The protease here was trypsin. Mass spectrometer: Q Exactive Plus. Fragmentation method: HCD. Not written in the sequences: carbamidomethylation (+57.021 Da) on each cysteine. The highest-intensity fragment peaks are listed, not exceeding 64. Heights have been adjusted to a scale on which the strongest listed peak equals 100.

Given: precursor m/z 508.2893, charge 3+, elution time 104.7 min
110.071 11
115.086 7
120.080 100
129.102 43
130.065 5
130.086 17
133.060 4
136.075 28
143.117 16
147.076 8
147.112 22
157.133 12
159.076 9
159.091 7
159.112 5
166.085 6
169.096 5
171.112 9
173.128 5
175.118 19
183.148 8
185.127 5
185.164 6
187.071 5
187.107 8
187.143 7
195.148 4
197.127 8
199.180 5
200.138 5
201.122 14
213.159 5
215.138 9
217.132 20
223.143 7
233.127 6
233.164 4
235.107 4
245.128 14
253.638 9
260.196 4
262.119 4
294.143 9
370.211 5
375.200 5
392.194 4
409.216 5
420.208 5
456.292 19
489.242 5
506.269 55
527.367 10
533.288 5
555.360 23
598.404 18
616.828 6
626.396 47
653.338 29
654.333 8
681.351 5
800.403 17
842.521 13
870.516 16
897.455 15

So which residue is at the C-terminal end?
Arginine, i.e. R.

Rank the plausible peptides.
{"RISVVAPFFPYAR": "confident, 99%"}

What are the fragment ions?
120.08 (imm. F), 136.08 (imm. Y), 143.12 (int(VA-CO)), 159.11 (int(SV-CO)), 169.10 (int(AP)), 171.11 (int(VA)), 173.13 (int(IS-CO)), 175.12 (y1), 187.11 (int(SV)), 201.12 (int(IS)), 235.11 (int(YA)), 245.13 (y4-NH3(2+)), 253.64 (y4(2+)), 392.19 (y3-NH3), 409.22 (y3), 456.29 (b4), 489.24 (y4-NH3), 506.27 (y4), 527.37 (a5), 555.36 (b5), 598.40 (a6), 626.40 (b6), 653.34 (y5), 800.40 (y6), 842.52 (a8), 870.52 (b8), 897.46 (y7)

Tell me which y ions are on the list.
y1, y3, y4, y5, y6 and y7.

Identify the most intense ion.
The ion imm. F gives the peak at m/z 120.080; it corresponds to the immonium ion of phenylalanine.